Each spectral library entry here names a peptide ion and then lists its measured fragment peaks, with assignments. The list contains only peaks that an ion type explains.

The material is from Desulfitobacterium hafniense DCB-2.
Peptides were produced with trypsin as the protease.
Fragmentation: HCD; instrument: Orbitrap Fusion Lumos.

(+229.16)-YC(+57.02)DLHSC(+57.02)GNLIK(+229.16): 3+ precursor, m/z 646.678
110.072 75 imm. H
136.077 6 imm. Y
207.089 4 internal HS-H2O
223.157 4 internal LH-CO
225.100 6 internal HS
230.172 31 cleaved tag
248.072 4 internal SC(+57.02)
251.152 10 internal LH
332.105 4 internal C(+57.02)GN
376.279 45 y1
393.236 6 b1
459.725 13 b5++
489.364 29 y2
494.237 4 b6-H2O++
494.737 4 b6-H2O++ isotope
503.241 9 b6++
579.326 6 y8++
602.450 14 y3
611.770 5 b8++
641.006 3 precursor-NH3+++
668.297 100 b3
668.788 6 b9++
725.330 4 b10++
753.385 6 a4
773.513 14 y5
781.382 51 b4
890.444 7 a5
918.441 8 b5
933.548 10 y6
934.549 11 y6 isotope
1003.560 4 y7-NH3
1020.579 17 y7
Posterior probability: 0.99

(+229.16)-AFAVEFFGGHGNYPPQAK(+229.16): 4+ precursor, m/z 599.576
110.072 75 imm. H
120.082 56 imm. F
136.077 43 imm. Y
230.172 50 cleaved tag
301.210 15 b1
309.133 26 internal HGN
336.719 12 y4++
376.279 45 y1
385.246 14 y5++
447.317 100 y2
448.281 22 b2
519.318 50 b3
558.350 27 y3-NH3
575.377 34 y3
618.388 32 b4
646.842 21 b10++
647.342 22 b10++ isotope
672.430 81 y4
675.352 19 b11++
675.852 20 b11++ isotope
732.374 71 b12++
747.431 66 b5
813.907 22 b13++
894.500 33 b6
1041.568 19 b7
1098.590 21 b8
1155.614 32 b9
Posterior probability: 0.99

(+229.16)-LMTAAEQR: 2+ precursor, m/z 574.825
102.056 11 imm. E
112.088 11 imm. R-NH3
157.110 7 y1-H2O
158.094 21 y1-NH3
173.094 6 internal TA
175.120 63 y1
230.172 100 cleaved tag
286.154 28 y2-NH3
303.180 93 y2
315.263 26 a1
343.258 38 b1
474.300 36 b2
503.263 9 y4
557.337 9 b3-H2O
646.386 79 b4
675.349 16 y6
717.424 52 b5
806.389 49 y7
818.471 17 a6
846.466 52 b6
Posterior probability: 0.98

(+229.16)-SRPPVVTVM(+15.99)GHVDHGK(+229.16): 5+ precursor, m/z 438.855
110.073 92 imm. H
167.095 14 internal GH-CO
195.090 35 internal GH
209.142 12 internal HV-CO
225.101 6 internal DH-CO
230.173 36 cleaved tag
237.138 9 internal HV
237.159 6 b2++
253.096 7 internal DH
277.172 18 b3-NH3++
285.686 30 b3++
294.160 8 internal GHV
307.846 7 y6+++
334.213 6 b4++
343.200 8 y4++
352.166 10 internal HVD
376.281 33 y1
383.748 37 b5++
392.735 10 y5++
409.188 9 internal GHVD
433.282 41 b6++
433.303 100 y2
456.283 30 b2-NH3
461.265 11 y6++
473.310 5 b2
474.802 36 b7-H2O++
483.807 61 b7++
489.776 15 y7++
533.342 21 b8++
570.364 38 b3
685.393 33 y4
749.461 8 b5-NH3
784.462 13 y5
966.606 8 b7
Posterior probability: 0.99